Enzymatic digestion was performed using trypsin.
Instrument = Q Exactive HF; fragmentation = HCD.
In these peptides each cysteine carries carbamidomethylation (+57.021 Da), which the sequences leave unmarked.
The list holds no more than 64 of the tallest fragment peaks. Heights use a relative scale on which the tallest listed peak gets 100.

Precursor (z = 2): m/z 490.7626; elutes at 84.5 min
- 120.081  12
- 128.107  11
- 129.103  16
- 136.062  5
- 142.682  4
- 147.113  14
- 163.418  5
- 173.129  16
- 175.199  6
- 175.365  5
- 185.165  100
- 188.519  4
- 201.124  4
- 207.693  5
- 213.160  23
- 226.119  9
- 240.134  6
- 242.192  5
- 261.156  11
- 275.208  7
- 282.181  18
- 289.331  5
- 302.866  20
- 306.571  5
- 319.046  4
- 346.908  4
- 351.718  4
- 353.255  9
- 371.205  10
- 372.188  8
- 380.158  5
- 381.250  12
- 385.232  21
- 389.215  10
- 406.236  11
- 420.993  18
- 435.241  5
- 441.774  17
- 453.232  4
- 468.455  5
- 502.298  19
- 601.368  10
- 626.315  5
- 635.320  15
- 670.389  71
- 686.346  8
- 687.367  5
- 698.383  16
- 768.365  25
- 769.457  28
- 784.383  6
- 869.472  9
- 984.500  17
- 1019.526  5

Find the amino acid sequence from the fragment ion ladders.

Precursor neutral mass is 979.511 Da (m/z 490.7626, charge state 2+).

y ions in order from the C-terminus, measured from water plus a proton (19.018):
y1 147.113: +128.095 = K
y2 261.156: +114.043 = N
y3 389.215: +128.059 = Q
y4 502.298: +113.083 = L/I
y5 601.368: +99.070 = V
y6 768.365: +166.997 = S(+79.97)
Last y -> MH+ (whole peptide): 212.15 = tentatively L/I + V, order unknown

b ladder from the N-terminus, baseline proton = 1.007:
b2 213.160: +212.153 = tentatively L/I + V, order unknown
b3 380.158: +166.998 = S(+79.97)

Result: (212.153 Da)S[Phospho]VLQNK, incomplete where a mass is shown. L is written for L/I.

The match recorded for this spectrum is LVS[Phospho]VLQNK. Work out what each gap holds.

LV weighs 212.152, for the gap of 212.153.
The peptide's calculated mass is 979.510 Da.

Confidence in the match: near certain
Fragment ions: 129.103 is y1-H2O, 147.113 is y1, 185.165 is a2, 213.160 is b2, 261.156 is y2, 282.181 is b3-H3PO4, 371.205 is y3-H2O, 372.188 is y3-NH3, 380.158 is b3, 381.250 is b4-H3PO4, 385.232 is y7-H3PO4 2+, 389.215 is y3, 441.774 is precursor-H3PO4 2+, 502.298 is y4, 601.368 is y5, 670.389 is y6-H3PO4, 768.365 is y6, 769.457 is y7-H3PO4